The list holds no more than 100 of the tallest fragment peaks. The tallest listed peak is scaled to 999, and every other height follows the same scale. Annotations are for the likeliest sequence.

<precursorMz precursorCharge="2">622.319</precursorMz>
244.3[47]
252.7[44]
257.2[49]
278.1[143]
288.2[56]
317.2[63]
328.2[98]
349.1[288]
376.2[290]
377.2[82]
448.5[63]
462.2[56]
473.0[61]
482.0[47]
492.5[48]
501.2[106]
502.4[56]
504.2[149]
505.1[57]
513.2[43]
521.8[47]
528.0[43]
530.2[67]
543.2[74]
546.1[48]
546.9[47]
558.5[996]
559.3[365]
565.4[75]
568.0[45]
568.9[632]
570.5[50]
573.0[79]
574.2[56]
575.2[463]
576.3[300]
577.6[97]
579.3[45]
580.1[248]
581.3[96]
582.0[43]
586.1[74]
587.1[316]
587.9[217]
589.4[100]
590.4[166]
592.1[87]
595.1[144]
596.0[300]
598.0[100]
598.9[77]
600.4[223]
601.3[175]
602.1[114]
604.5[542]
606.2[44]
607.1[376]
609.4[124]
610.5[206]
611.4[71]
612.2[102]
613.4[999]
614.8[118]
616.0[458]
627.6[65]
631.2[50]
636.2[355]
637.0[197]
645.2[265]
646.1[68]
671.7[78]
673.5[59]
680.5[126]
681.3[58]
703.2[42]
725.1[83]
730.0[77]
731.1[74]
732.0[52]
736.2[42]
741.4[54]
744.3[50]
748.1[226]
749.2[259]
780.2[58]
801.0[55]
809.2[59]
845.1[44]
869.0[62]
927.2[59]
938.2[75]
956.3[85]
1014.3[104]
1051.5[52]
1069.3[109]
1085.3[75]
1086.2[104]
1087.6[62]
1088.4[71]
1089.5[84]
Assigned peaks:
613.4 precursor-18^2
1069.3 b8
501.2 y5-18
956.3 b7
565.4 b3
317.2 b1
288.2 y2
1051.5 b8-18
Candidates, best first:
  (tmt)-SFTC(cam)SGSLR (good, 90%)
Formula: C49[13C]4H87N14[15N]O17S
Calculated mass: 1242.6230 Da
Organism: Mus musculus
Order taken from the database: F2-T3, C4-S7

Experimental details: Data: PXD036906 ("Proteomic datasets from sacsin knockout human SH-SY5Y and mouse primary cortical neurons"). Taxon: Mus musculus. Digest: trypsin. Precursors were fragmented using CID. MS2 resolution: low (0.5 m/z tolerance).